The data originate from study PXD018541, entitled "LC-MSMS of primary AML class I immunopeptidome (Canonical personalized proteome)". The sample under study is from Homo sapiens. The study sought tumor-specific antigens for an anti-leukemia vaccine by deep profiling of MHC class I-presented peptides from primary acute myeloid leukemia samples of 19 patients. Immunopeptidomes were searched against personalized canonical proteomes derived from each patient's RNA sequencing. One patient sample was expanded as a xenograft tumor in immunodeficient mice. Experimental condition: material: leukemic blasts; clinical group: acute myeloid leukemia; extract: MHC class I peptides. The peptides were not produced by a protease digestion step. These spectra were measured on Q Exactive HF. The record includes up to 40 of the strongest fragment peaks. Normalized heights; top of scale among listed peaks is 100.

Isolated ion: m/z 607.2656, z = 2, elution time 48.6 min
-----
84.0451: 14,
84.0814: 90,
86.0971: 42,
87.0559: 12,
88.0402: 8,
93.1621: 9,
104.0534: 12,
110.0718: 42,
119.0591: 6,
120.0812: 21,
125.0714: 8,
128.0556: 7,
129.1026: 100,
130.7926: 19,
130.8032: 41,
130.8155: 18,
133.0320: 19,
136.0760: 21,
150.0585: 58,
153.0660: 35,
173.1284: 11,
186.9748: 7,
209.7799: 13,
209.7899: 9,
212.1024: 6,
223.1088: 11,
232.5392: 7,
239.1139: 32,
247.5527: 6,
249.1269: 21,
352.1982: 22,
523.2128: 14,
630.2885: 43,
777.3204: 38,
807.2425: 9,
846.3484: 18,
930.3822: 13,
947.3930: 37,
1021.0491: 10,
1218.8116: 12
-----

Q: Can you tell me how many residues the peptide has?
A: The peptide is 10 residues long.

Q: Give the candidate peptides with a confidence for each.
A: THIYDM[+15.9949]STVM 99%

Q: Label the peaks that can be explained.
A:
86.0971	immonium L/I
88.0402	immonium D
104.0534	immonium M
110.0718	immonium H
136.0760	immonium Y
150.0585	y1
239.1139	b2
249.1269	y2
352.1982	b3
630.2885	b5
777.3204	b6
846.3484	b7-H2O
947.3930	b8-H2O

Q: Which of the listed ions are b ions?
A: b2, b3, b5 and b6.

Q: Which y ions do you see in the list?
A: y1 and y2.

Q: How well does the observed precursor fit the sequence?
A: Error in ppm: +0.9 (calculated m/z 607.2650).

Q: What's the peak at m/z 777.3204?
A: The peak at m/z 777.3204 comes from b6, that is, the first 6 residues (THIYDM), charge 1+.